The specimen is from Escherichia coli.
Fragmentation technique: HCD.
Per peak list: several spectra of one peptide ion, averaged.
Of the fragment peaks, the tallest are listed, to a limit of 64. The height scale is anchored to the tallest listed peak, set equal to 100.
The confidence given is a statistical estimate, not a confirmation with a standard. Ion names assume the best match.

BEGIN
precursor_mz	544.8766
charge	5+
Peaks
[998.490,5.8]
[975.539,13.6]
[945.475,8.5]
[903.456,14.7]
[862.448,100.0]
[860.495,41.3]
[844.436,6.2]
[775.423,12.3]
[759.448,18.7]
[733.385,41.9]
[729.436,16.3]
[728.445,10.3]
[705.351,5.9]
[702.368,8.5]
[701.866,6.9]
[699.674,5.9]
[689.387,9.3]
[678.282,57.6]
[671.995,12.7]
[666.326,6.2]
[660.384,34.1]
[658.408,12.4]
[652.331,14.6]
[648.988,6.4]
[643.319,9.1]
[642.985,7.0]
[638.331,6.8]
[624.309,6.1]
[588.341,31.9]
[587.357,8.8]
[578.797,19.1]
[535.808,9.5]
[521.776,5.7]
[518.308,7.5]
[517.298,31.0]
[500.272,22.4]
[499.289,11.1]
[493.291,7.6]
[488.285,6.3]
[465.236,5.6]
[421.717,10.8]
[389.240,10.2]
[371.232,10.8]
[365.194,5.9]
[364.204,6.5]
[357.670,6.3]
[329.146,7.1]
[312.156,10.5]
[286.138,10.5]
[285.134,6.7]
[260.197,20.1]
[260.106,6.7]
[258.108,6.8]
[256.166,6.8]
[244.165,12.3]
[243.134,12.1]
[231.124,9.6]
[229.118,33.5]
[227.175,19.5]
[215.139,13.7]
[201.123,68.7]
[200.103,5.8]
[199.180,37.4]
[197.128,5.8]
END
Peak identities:
m/z 260.197: y2
m/z 389.240: y3
m/z 517.298: y4
m/z 588.341: y5
m/z 689.387: y6
m/z 493.291: b4
m/z 364.204: b6²⁺
m/z 421.717: b7²⁺
m/z 465.236: b8²⁺
m/z 521.776: b9²⁺
m/z 578.797: b10²⁺
m/z 652.331: b11²⁺
m/z 701.866: b12²⁺
m/z 648.988: b18³⁺
m/z 371.232: y3-H2O
m/z 499.289: y4-H2O
m/z 500.272: y4-NH3
m/z 643.319: b11-H2O²⁺
m/z 329.146: int(AQE)
m/z 365.194: int(HNL)
m/z 518.308: y4 13C
m/z 702.368: b12²⁺ 13C
Hits: {"KHNLPHN(+0.98)SLNFVFHGGSGSTAQEIK": "good", "KHN(+0.98)LPHNSLNFVFHGGSGSTAQEIK": "speculative"}
Formula: C120H182N36O37
Backbone bonds with an ion: 14 of 24
Stretches of unproven order: K1-L4, P5-H6, F13-G18, I24-K25